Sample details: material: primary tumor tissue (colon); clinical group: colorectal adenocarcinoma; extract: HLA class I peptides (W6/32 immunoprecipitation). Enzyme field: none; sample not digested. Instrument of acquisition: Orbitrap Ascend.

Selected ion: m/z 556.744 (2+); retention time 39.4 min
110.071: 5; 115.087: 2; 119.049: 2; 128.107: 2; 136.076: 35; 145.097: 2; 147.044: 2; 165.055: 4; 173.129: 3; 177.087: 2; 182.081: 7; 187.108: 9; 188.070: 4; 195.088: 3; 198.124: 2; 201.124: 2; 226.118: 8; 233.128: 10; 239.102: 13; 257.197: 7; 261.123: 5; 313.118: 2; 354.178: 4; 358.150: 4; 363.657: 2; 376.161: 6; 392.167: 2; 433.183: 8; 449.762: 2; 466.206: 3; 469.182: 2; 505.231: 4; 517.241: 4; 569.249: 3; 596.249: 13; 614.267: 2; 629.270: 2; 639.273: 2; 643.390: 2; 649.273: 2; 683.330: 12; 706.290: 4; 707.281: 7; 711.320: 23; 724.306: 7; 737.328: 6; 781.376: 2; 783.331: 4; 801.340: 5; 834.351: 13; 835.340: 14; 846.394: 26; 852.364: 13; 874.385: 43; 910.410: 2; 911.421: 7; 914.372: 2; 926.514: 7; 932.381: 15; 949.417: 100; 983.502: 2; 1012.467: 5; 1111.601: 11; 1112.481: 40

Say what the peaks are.
949.417  y8
874.385  b7
1112.481  p
136.076  imm. Y
846.394  a7
711.320  PQQYGH internal
835.340  y7-NH3
852.364  y7
596.249  y5
239.102  y2
233.128  a2
226.118  PQ internal
433.183  y4
724.306  y6
707.281  y6-NH3
376.161  y3
737.328  b6
261.123  b2
110.071  imm. H
358.150  y3-H2O
354.178  PQQ internal
517.241  b4
195.088  GH internal
198.124  PQ-CO internal

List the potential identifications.
YPQQYGHYG 0.99

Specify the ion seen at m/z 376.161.
That's y3 at m/z 376.161, in other words the last 3 residues (HYG), charge 1+.